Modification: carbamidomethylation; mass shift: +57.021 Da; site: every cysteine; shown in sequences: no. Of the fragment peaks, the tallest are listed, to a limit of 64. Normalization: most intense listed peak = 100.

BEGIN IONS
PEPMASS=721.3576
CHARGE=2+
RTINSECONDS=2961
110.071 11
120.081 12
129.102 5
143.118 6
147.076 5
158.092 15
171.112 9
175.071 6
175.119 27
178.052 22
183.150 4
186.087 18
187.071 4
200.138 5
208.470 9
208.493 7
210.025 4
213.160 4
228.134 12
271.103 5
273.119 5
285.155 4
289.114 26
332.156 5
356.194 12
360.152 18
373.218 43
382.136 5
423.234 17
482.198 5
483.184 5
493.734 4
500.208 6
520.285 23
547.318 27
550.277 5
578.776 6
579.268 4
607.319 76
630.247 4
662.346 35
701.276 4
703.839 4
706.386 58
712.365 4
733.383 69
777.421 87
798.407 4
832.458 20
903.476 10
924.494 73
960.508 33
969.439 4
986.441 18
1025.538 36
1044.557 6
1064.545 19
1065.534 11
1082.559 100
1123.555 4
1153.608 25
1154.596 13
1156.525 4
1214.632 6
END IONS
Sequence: SSNAGTFAVSFPTR - 0.99
Share of listed intensity explained: 64%; Cleavages seen: 11 of 13; Protein: Osmotically inducible protein OsmC (RAM_14980, A0A9R0U868); Cleavage: one end was not made by the enzyme; Order taken from the database: P12-T13
Fragment matches: 1082.56 y10, 777.42 y7, 607.32 y5, 924.49 y8, 706.39 y6, 373.22 y3, 1025.54 y9, 175.12 y1, 289.11 b3, 1153.61 y11, 520.29 y4, 1064.55 y10-H2O, 360.15 b4, 186.09 int NA, 158.09 y1-NH3, 120.08 imm(F), 356.19 y3-NH3, 1065.53 y10-NH3, 171.11 int AV, 143.12 int AV-CO, 500.21 b6-H2O, 175.07 b2, 273.12 int SNA, 271.10 b3-H2O, 332.16 a4, 147.08 a2

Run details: The sample derives from Amycolatopsis mediterranei S699. Sample conditions: material: cells. The proteins were cleaved with trypsin. Recorded on Q Exactive.